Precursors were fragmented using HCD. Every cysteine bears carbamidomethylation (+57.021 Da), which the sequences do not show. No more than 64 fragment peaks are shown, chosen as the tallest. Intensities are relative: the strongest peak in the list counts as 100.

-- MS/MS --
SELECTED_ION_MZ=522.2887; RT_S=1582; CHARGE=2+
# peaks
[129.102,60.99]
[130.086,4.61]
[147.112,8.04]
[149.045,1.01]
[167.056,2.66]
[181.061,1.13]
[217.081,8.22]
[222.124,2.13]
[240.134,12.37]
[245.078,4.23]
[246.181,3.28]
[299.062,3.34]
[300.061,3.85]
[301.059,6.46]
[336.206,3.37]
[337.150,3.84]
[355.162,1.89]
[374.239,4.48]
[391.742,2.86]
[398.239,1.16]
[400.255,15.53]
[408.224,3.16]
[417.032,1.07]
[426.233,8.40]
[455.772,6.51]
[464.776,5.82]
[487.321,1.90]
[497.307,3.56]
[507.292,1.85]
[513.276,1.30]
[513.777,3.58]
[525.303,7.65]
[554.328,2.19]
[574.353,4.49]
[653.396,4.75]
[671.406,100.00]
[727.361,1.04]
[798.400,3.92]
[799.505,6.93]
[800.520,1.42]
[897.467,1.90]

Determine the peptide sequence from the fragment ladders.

The precursor, m/z 522.2887 with charge state 2+, has neutral mass 1042.563 Da.

y-ion series, C-terminus onward, starting at 19.018 (water plus a proton):
y1 147.112: +128.094 = K
y2 246.181: +99.069 = V
y 374.239: +128.058 = possibly Q, or A + G
y 487.321: +113.082 = L/I
y 574.353: +87.032 = S
y 671.406: +97.053 = P
y 799.505: +128.099 = K
Taking the last y ion from MH+ leaves 244.07 = possibly D + E

b ladder from the N-terminus, baseline proton = 1.007:
b2 245.078: +244.071 = possibly D + E, or M(+15.99) + P
b 727.361: +482.283 = an unassigned stretch
b 798.400: +71.039 = A
b 897.467: +99.067 = V
Final b -> MH+ less water: 128.09 = K

Given the precursor mass, the b ion at 727.361 and the y ion at 374.239 break bonds that are 57.02 apart: G

Together the steps give <gap 244.071>KPSLGAVK, with each open stretch written as its mass. Leu and Ile weigh the same, so both are written L.

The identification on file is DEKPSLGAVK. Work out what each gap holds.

DE accounts for the 244.071 gap (calc. 244.070).
Whole peptide: calculated 1042.566 Da, measured 1042.563.

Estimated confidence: very high
Identified fragments: 129.10: y1-H2O, 130.09: y1-NH3, 147.11: y1, 217.08: a2, 245.08: b2, 246.18: y2, 336.21: y7^2, 355.16: b3-H2O, 374.24: y4, 391.74: y8-NH3^2, 400.26: y8^2, 426.23: internal-PSLGA, 455.77: y9-H2O^2, 464.78: y9^2, 487.32: y5, 513.78: p-NH3^2, 525.30: internal-PSLGAV, 574.35: y6, 653.40: y7-H2O, 671.41: y7, 727.36: b7, 798.40: b8, 799.51: y8, 897.47: b9